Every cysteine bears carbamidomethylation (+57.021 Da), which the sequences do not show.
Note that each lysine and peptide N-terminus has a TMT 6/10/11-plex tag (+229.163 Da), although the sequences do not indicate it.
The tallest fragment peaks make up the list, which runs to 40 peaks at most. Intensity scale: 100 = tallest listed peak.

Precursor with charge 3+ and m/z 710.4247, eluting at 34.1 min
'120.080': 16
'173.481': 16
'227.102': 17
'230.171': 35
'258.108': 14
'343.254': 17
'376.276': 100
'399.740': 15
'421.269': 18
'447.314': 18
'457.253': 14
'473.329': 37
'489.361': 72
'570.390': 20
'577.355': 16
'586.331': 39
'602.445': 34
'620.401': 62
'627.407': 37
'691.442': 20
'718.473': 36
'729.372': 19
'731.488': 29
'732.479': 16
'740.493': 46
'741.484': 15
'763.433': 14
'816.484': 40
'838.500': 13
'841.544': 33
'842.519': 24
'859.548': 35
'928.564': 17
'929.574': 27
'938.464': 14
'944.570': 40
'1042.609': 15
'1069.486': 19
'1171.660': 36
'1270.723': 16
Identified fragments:
ion	m/z
y1 +K	376.276
y2 +L	489.361
y3 +I	602.445
y4 +E	731.488
y5 +Q	859.548
b1 +L	343.254
b4 +QGV	627.407
b5 +L	740.493
b6 +T	841.544
b7 +S	928.564
b8 +N	1042.609
b9 +E	1171.660
b10 +V	1270.723
y5-NH3	842.519
y5-H2O 2+	421.269
internal QE	258.108
cleaved tag	230.171
Interpretation: LQGVLTSNEVQEILK
How sure: 99%
Modifications: only the fixed ones | Elemental formula: C89[13C]8H167N21[15N]2O29 | Matched intensity: 52% | Cleavages seen: 12 of 14 | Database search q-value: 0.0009 | Protein: Glycerol-3-phosphate dehydrogenase [NAD(+)] (CHLRE_10g421700v5, A0A2K3D977) | Protein positions: 621-635 | Protein's organism: Chlamydomonas reinhardtii | Neutral mass: 2128.252 Da | Order taken from the database: Q2-V4

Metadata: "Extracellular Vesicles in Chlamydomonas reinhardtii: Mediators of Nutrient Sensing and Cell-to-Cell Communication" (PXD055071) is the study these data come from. The origin of the sample is Chlamydomonas reinhardtii. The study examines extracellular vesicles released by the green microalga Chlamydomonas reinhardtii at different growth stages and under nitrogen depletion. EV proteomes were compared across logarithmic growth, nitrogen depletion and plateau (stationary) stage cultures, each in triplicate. Sample conditions: material: extracellular vesicles from culture medium. The peptides result from digestion with trypsin. Measured on Orbitrap Fusion (HCD).